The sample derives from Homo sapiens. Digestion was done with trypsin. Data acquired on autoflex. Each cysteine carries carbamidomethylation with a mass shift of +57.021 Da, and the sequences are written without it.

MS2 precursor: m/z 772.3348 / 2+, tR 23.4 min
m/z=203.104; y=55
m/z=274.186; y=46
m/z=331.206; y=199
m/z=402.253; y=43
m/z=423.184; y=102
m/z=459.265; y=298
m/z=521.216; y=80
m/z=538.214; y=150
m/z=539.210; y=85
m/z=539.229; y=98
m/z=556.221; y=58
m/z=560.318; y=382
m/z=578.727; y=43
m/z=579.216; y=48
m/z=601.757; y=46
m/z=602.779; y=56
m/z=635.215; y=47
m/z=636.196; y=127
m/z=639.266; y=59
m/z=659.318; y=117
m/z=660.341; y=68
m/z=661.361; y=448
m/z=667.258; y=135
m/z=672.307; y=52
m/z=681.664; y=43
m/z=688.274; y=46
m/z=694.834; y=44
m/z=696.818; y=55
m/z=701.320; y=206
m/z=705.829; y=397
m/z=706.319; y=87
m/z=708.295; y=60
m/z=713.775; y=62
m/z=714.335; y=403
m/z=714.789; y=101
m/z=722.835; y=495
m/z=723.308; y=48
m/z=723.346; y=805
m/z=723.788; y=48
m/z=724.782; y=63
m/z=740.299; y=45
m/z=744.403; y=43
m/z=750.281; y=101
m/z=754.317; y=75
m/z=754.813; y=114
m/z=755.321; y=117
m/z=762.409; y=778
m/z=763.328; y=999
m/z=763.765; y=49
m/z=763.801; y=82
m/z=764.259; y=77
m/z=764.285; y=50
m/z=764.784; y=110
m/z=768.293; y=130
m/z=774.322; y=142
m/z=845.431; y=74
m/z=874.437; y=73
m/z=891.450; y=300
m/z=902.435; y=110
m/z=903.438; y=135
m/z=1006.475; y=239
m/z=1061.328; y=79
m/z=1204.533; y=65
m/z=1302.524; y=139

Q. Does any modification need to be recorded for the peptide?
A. Yes, the peptide carries phosphorylation on S3.

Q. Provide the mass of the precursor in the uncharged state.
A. 1542.655 Da, i.e. (m/z − 1.00728) × 2.

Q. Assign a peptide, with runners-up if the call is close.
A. QLS[+79.9663]EDETTTQGVR - 99%

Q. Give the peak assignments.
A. 763.328 (p-H2O++), 723.346 (p-H3PO4++), 762.409 (y7), 661.361 (y6), 560.318 (y5), 891.450 (y8), 459.265 (y4), 1006.475 (y9), 331.206 (y3), 1302.524 (y11), 636.196 (b5-NH3), 659.318 (y12-H3PO4++), 1204.533 (y11-H3PO4), 602.779 (y11-H3PO4++), 274.186 (y2), 744.403 (y7-H2O)